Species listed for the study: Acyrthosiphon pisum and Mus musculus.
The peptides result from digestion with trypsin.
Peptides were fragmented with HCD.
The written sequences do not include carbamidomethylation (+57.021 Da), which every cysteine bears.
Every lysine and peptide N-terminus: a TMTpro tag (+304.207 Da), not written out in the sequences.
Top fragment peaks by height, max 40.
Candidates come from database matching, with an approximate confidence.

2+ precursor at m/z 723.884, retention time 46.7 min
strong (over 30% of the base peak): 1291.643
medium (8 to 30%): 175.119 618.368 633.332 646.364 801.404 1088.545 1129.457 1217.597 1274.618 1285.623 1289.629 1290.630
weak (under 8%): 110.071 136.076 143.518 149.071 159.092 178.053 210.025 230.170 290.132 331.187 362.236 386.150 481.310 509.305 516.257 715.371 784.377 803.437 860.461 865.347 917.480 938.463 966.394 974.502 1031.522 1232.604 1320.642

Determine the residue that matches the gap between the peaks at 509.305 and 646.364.
Delta = 137.059; match: histidine (H) (residue mass 137.059).

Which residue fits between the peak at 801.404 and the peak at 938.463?
The two peaks differ by 137.059; this matches histidine (H), residue mass 137.059.

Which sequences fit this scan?
GFHPQCLQR
Match confidence: 99%

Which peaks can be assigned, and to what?
110.071 is immonium H; 175.119 is y(1); 362.236 is b(1); 386.150 is internal-PQC; 481.310 is a(2); 509.305 is b(2); 516.257 is b(6)^2+; 618.368 is a(3); 646.364 is b(3); 715.371 is precursor-17^2+; 784.377 is y(6)-17; 801.404 is y(6); 938.463 is y(7)

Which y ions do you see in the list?
y1, y6 and y7.

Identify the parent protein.
Solute carrier organic anion transporter family member 4C1 (Slco4c1, Q8BGD4, Mus musculus), residues 88 to 96.

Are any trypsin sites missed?
It has none.